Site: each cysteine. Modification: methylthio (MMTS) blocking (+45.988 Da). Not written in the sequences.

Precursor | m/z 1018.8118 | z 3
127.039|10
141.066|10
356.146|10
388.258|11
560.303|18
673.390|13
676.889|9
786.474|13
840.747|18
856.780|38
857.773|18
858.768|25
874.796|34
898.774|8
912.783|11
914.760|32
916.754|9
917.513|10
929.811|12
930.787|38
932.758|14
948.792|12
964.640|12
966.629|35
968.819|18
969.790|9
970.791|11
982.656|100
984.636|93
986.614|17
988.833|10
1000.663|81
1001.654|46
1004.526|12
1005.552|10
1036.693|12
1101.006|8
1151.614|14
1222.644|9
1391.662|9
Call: GTNPEELIGAAHAGCFSMAFSMILGDAGLK
Probability correct: 0.90
PTMs: only the fixed ones | Calculated monoisotopic mass: 3053.4119 Da | Mass error: +0.5 ppm | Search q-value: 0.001 | Neutral mass: 3053.414 Da | Order not shown by the fragments: G1-N3, P4-I8, G9-M18, F20-S21, G25-D26, A27-K30
Explained peaks: 141.066: b2-H2O | 388.258: y4 | 560.303: y6 | 673.390: y7 | 786.474: y8 | 917.513: y9 | 1101.006: y22^2 | 1151.614: y11 | 1222.644: y12 | 1391.662: y27^2

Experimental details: enzyme=trypsin. Recorded with HCD fragmentation (instrument: Orbitrap Exploris 480).